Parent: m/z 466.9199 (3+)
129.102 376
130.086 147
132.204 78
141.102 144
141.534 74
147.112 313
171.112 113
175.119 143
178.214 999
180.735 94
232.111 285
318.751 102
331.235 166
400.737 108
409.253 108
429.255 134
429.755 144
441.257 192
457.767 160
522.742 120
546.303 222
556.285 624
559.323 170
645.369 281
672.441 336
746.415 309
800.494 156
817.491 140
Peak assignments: b6 556.29; y5 746.42; y4 645.37; y3 546.30; b5 441.26; y1 175.12
Candidates: {"RGGGIDPTVK[GG]ER": "99%"}
Mods: a diglycine remnant of ubiquitin on K10
Molecular formula: C57H99N21O20
Calculated mass: 1397.7375 Da
Precursor mass error: +0.2 ppm
Explained intensity: 28%
Bond coverage: 6 of 11
Observed mass: 1397.738 Da

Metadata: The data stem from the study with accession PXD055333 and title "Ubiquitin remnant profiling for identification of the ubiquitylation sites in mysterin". The sample originates from Homo sapiens. Experimental condition: strain: HEK293T; material: cells; genotype: mysterin RING finger mutant (H4014N) overexpression; extract: K-ε-GG ubiquitin remnant peptide enrichment. Digestion of the proteins employed trypsin. Measured on Orbitrap Fusion Lumos (HCD).